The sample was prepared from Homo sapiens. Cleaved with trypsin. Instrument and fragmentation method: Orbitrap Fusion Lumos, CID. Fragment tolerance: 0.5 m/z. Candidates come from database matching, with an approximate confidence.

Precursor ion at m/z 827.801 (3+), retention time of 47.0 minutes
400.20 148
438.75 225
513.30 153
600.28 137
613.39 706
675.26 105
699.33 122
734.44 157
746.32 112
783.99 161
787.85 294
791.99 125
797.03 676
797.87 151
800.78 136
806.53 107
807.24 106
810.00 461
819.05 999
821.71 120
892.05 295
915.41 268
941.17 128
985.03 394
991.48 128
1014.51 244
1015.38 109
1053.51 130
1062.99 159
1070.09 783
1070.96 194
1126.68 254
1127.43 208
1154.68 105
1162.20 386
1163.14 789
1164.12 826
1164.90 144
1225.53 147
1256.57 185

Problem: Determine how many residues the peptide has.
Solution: Residue count: 18.

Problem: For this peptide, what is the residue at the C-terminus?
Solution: That is lysine (K).

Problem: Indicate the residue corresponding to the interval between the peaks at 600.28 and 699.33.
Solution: The interval measures 99.05 and matches valine (V), residue mass 99.07.

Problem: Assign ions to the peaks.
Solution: [(438.75, "y5^2"), (1225.53, "y8"), (613.39, "y8^2"), (734.44, "y10^2"), (783.99, "y11^2"), (892.05, "y13^2"), (985.03, "y15^2"), (1070.09, "y17^2"), (400.20, "b2"), (513.30, "b3"), (600.28, "b4"), (699.33, "b5"), (915.41, "b7"), (1014.51, "b8"), (1256.57, "b10"), (1053.51, "b17^2"), (675.26, "y3-NH3"), (746.32, "y4-NH3"), (821.71, "p-H2O^3"), (1015.38, "b8 13C")]

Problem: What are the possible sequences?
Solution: [TMT6plex]-IGLSVSEVIEGYEIAC[Carbamidomethyl]RK[TMT6plex], firm

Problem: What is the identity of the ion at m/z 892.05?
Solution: Assignment for m/z 892.05: y13^2, i.e. the last 13 residues (SEVIEGYEIACRK), charge 2+.

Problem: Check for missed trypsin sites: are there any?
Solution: Yes, 1: after R17.